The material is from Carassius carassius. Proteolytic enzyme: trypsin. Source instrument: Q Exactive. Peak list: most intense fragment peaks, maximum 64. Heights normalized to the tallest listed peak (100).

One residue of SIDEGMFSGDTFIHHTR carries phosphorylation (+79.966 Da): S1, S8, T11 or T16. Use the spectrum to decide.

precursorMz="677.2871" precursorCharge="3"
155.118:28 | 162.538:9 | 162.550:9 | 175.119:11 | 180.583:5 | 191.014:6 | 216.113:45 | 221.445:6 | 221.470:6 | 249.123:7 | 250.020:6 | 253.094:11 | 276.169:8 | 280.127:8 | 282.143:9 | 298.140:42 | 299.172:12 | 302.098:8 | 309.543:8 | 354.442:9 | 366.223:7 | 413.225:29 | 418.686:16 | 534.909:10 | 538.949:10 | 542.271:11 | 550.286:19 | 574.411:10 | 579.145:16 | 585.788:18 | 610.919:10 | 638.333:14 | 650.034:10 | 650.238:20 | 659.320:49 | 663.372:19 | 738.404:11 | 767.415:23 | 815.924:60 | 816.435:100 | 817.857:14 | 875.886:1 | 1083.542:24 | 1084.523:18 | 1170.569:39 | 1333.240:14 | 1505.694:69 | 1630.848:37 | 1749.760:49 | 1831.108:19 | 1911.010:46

Localized to S1: S(+79.97)IDEGMFSGDTFIHHTR. What is seen for y11^2 at 659.320, y13 at 1505.694 and y15 at 1749.760 fits S1 and does not fit S8. When tested against y11^2 at 659.320, y13 at 1505.694 and y15 at 1749.760, the placement at S1 holds and the placement at T11 does not. Placement on S1 fits y11^2 at 659.320, y13 at 1505.694 and y15 at 1749.760; placement on T16 does not.

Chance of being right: 99%
Fragment ions: 175.119 = y1 | 253.094 = a2 | 276.169 = y2 | 298.140 = b3-98 | 302.098 = int. DEG | 413.225 = y3 | 542.271 = y9^2 | 550.286 = y4 | 585.788 = y10^2 | 659.320 = y11^2 | 663.372 = y5 | 817.857 = y14^2 | 1083.542 = y9 | 1170.569 = y10 | 1505.694 = y13 | 1749.760 = y15